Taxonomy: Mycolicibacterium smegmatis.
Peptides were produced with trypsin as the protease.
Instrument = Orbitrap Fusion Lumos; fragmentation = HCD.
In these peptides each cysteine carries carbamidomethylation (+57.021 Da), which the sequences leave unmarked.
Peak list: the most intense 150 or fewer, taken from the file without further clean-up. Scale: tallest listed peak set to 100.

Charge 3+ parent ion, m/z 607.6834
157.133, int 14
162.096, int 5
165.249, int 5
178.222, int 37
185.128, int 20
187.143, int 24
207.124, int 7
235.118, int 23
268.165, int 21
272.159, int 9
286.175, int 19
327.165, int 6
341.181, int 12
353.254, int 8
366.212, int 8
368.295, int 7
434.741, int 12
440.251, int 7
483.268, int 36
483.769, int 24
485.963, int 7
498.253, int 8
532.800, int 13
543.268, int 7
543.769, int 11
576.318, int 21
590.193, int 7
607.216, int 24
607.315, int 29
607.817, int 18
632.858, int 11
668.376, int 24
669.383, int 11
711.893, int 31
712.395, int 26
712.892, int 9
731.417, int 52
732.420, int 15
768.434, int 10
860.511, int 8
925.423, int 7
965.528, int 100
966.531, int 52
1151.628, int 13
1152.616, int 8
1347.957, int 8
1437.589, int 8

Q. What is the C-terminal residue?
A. The residue is arginine (R).

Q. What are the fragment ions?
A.
- 965.528: y8
- 966.531: y8 isotope
- 731.417: y6
- 483.268: y8(2+)
- 711.893: y13(2+)
- 712.395: y13(2+) isotope
- 668.376: y12(2+)
- 483.769: y8(2+) isotope
- 235.118: int(PH)
- 576.318: y10(2+)
- 268.165: b3-H2O
- 185.128: b2
- 286.175: b3
- 732.420: y6 isotope
- 157.133: a2
- 532.800: y9(2+)
- 1151.628: y10
- 434.741: y7(2+)
- 632.858: y11(2+)
- 768.434: y14(2+)
- 272.159: int(LSA)
- 712.892: y13(2+) 2nd isotope
- 366.212: y6(2+)
- 207.124: int(PH-CO)

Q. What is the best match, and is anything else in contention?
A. LATLSALSVPHPQAFLR
Reliability: 99%

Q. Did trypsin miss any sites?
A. Zero.

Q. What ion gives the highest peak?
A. The peak at m/z 965.528 is the ion y8, which here means the last 8 residues (PHPQAFLR), charge 1+.